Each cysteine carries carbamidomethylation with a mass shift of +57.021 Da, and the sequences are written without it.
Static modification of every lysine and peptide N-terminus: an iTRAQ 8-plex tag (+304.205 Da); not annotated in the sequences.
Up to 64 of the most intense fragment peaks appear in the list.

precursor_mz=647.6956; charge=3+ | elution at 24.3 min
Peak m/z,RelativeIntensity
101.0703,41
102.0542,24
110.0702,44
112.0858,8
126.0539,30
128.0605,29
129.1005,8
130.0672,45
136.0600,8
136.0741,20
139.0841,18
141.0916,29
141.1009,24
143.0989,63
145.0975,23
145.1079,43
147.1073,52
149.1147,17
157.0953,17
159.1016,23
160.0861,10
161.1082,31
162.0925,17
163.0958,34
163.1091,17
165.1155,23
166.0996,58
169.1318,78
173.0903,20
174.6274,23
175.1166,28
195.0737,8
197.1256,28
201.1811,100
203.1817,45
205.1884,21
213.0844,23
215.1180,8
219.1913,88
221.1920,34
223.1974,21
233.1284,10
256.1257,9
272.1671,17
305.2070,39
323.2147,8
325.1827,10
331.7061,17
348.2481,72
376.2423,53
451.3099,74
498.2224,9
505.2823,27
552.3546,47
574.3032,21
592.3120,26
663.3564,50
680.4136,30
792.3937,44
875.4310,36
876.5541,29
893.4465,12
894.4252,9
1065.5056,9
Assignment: AESAETATPVQTK
Confidence: 0.99
Modified residues: only the fixed ones; Theoretical neutral mass: 1940.0676 Da; Error: -1.4 ppm; Share of listed intensity explained: 34%; Bonds covered: 10 of 12; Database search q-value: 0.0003; Observed mass: 1940.065 Da
Annotated peaks: 451.31 y1; 348.25 a1; 376.24 b1; 663.36 b4; 552.35 y2; 792.39 b5; 101.07 Q immonium; 305.21 whole tag; 875.43 b6-H2O; 680.41 y3; 876.55 y5; 505.28 b2; 592.31 b3; 102.05 E immonium; 574.30 b3-H2O; 331.71 y3-H2O 2+; 893.45 b6; 325.18 internal PVQ; 1065.51 b8

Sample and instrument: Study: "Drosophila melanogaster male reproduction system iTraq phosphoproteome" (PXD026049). The sample was obtained from Drosophila melanogaster. Recorded for this sample: material: male reproductive system (testis, accessory gland, ejaculatory duct, ejaculatory bulb); extract: TiO2 phosphopeptide enrichment; mixed conditions: Wolbachia wMel-infected and uninfected males, 3 replicates each. The peptides result from digestion with trypsin. MS instrument: Q Exactive HF | fragmentation: HCD.